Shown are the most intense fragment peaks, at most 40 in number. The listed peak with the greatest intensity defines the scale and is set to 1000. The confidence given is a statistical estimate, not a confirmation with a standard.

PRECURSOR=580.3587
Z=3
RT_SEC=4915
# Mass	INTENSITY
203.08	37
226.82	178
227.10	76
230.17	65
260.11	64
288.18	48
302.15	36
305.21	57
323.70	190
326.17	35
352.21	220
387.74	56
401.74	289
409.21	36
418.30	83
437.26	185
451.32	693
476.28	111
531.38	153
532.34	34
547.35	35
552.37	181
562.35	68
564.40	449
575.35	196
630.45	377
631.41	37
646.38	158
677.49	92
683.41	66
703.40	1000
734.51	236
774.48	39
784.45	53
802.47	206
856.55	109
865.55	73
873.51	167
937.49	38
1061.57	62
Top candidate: [TMTpro]-ILVPEVTMTK[TMTpro]
Certainty: very high, 99%
Other contenders: none in contention
Modifications: a TMTpro tag on the N-terminus and a TMTpro tag on K10; Elemental formula: C67[13C]14H141N13[15N]4O21S; Theoretical neutral mass: 1738.0560 Da; Mass error: -1.0 ppm; Bonds covered: 8 of 9; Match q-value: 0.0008; Organism: Bdellovibrio bacteriovorus; Observed mass: 1738.054 Da
Identified fragments:
- intact tag, 305.21
- internal VPE, 326.17
- b1, 418.30
- y1, 451.32
- b2, 531.38
- y2, 552.37
- b3, 630.45
- y3, 683.41
- y4, 784.45
- b5, 856.55
Likely co-fragmented peptide: [TMTpro]-GNVAGVAMGLIK[TMTpro] [z=3] - b2 476.28, y2 564.40, b3 575.35, b4 646.38, y3 677.49, b5 703.40, y4 734.51, b6 802.47, y5 865.55, b7 873.51, b9 1061.57

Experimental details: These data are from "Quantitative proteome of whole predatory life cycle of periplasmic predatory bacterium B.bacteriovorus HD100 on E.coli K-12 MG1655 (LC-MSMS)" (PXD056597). This one is from Bdellovibrio bacteriovorus HD100. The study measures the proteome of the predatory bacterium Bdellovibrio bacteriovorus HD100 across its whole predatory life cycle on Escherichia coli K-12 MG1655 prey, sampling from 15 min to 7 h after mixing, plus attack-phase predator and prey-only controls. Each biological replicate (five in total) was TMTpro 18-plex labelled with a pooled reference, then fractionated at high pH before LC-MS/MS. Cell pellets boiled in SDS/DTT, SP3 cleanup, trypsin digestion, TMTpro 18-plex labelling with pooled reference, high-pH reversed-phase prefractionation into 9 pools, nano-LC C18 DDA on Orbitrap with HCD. Recorded for this sample: strain: HD100 and K-12 MG1655; material: cell pellet; genotype: wild type; medium: Ca/HEPES buffer. Cleavage enzyme: trypsin. The measurements were made on Orbitrap Fusion Lumos.